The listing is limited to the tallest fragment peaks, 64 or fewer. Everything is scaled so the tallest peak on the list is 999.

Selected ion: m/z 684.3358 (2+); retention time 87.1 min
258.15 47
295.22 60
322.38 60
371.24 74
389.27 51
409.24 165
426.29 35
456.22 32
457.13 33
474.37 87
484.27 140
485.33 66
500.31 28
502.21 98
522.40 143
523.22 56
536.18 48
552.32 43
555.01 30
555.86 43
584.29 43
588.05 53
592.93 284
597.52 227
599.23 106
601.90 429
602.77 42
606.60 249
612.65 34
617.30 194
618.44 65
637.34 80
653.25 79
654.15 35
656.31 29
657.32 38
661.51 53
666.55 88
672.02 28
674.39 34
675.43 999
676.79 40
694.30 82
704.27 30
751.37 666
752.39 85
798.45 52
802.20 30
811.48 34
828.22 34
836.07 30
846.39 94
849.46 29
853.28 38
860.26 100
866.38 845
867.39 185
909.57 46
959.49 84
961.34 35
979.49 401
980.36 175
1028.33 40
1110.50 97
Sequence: VGTMLDGGDLSRF
Probability correct: 0.99
Monoisotopic mass: 1366.6551 Da | Error: +1.4 ppm | Bond coverage: 10 of 12 | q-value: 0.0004 | Protein match: Uromodulin (UMOD, P07911) | Organism: Homo sapiens | Observed mass: 1366.657 Da
Fragment assignments: b3 (258.15), b4-H2O (371.24), b4 (389.27), y3 (409.24), a5 (474.37), b5-H2O (484.27), b5 (502.21), y4 (522.40), y4 M+1 (523.22), y10(2+) (555.86), y11-H2O(2+) (597.52), b6-H2O (599.23), b12(2+) (601.90), y11(2+) (606.60), b6 (617.30), b6 M+1 (618.44), y5 (637.34), b7-H2O (656.31), b7 (674.39), parent-H2O(2+) (675.43), y6 (694.30), y7 (751.37), y7 M+1 (752.39), b9 (846.39), y8-NH3 (849.46), y8 (866.38), y8 M+1 (867.39), b10 (959.49), y9 (979.49), y9 M+1 (980.36), y10 (1110.50)

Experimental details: Species of origin: Homo sapiens. Proteins were digested with chymotrypsin. MS/MS fragmentation: CID. Expect fragment mass errors of up to 0.5 m/z.